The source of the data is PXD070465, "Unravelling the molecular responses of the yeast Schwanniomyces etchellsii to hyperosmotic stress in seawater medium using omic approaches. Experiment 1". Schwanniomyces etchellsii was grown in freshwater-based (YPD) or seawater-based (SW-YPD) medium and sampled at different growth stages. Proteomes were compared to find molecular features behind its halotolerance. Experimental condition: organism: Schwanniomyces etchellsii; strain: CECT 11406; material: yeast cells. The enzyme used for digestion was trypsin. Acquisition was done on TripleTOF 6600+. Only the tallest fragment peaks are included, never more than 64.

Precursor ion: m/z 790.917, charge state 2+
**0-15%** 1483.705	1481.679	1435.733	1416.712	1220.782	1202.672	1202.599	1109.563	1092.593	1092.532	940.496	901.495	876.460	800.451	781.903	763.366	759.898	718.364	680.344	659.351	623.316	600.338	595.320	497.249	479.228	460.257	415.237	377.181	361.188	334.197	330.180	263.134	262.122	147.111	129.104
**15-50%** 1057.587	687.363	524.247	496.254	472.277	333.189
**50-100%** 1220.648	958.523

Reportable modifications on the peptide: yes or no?
Negative.

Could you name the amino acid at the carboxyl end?
K = lysine.

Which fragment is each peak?
147.111 = y1, 472.277 = y4, 600.338 = y5, 687.363 = y6, 800.451 = y7, 901.495 = y8, 958.523 = y9, 1057.587 = y10, 1220.648 = y11, 262.122 = b3, 361.188 = b4, 524.247 = b5, 623.316 = b6, 680.344 = b7, 1109.563 = b11, 129.104 = y1-18, 940.496 = y9-18, 763.366 = b8-18, 876.460 = b9-18, 1092.532 = b11-17, 1416.712 = b14-18, 496.254 = a5, 595.320 = a6, 781.903 = parent-18(2+), 377.181 = int. GGVY

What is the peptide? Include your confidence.
FGGVYVGTLSQPEVK (0.99)

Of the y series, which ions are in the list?
y1, y4, y5, y6, y7, y8, y9, y10 and y11.

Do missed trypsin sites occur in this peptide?
No.